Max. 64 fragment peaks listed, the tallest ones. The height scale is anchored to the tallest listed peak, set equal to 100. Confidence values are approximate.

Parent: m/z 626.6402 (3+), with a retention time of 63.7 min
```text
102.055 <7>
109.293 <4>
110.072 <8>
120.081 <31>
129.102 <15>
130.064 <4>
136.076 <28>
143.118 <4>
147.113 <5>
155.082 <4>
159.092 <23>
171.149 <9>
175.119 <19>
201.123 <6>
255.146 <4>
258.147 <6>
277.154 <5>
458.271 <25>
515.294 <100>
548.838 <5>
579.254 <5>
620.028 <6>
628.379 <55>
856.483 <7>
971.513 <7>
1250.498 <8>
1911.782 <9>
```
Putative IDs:
1. DGLSGGWAYDEVLGPSVR (strong)
Mods: none | Formula: C83H124N22O28 | Precursor mass error: +1.7 ppm | Explained intensity: 70% | Cleavages seen: 6 of 17
Labelled peaks: 102.06 imm(E), 136.08 imm(Y), 155.08 internal GP, 159.09 imm(W), 175.12 y1, 201.12 internal LS, 258.15 y5++, 458.27 y4, 515.29 y5, 628.38 y6, 856.48 y8, 971.51 y9

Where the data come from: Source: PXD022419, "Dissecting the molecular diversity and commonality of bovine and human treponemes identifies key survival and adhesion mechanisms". Sample details: organism: Treponema pedis; material: cell pellet. Digestion: trypsin. Instrument | Q Exactive.